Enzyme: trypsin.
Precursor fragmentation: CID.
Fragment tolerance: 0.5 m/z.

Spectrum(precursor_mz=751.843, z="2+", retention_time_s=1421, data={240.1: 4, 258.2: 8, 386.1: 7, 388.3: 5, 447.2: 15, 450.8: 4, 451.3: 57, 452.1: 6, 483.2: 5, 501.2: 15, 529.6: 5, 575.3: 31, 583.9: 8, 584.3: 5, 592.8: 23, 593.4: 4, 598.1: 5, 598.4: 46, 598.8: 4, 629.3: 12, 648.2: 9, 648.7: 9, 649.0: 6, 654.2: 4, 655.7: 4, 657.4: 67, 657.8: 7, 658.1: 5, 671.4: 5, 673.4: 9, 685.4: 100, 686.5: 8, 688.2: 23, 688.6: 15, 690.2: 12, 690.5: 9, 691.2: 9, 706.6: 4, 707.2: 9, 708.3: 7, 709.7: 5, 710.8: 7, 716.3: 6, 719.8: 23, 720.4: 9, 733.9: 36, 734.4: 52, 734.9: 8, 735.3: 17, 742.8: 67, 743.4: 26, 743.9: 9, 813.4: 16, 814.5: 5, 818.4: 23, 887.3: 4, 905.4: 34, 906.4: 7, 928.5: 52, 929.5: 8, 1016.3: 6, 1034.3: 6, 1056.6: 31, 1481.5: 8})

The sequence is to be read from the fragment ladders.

The neutral mass of the precursor (m/z 751.843, 2+) is 1501.671 Da.

Reading the y ions from the C-terminus, with water plus a proton (19.018) as the start:
y1 451.3: +432.3 = K(+304.21)
y2 598.4: +147.1 = possibly F, or M(+15.99)
y3 685.4: +87.0 = S
y4 813.4: +128.0 = Q
y5 928.5: +115.1 = D
y6 1056.6: +128.1 = Q
Last y -> MH+ (whole peptide): 446.1 = a gap (residues unknown)

Reading from the N-terminal end, the b series starts at a proton (1.007):
b? 447.2: +446.2 = a gap (residues unknown)
b? 575.3: +128.1 = Q
b? 690.2: +114.9 = D
b? 818.4: +128.2 = Q
b? 905.4: +87.0 = S
End of the b ladder to MH+ - H2O: 579.3 = a gap that fits F + K(+304.21), or K(+304.21) + M(+15.99) (order open)

These singly charged ions give only part of the sequence: [gap 446.2]QDQS[gap 147.1]K[+304.2071].

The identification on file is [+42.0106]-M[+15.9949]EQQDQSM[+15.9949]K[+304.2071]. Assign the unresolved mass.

446.2 Da is [+42.0106]-M[+15.9949]EQ, whose residues add up to 446.147.
147.1 Da is M[+15.9949], whose residues add up to 147.035.
The peptide's calculated mass is 1501.671 Da.

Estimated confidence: very strong
Assigned peaks: 451.3 -> y1 +K[+304.2071], 598.4 -> y2 +M[+15.9949], 685.4 -> y3 +S, 813.4 -> y4 +Q, 928.5 -> y5 +D, 1056.6 -> y6 +Q, 592.8 -> y7^2 +Q, 657.4 -> y8^2 +E, 447.2 -> b3 +[+42.0106]-M[+15.9949]EQ, 575.3 -> b4 +Q, 690.2 -> b5 +D, 818.4 -> b6 +Q, 905.4 -> b7 +S, 583.9 -> y7-18^2, 887.3 -> b7-18, 1034.3 -> b8-18, 742.8 -> precursor-18^2, 686.5 -> y3 iso1, 814.5 -> y4 iso1, 906.4 -> b7 iso1, 929.5 -> y5 iso1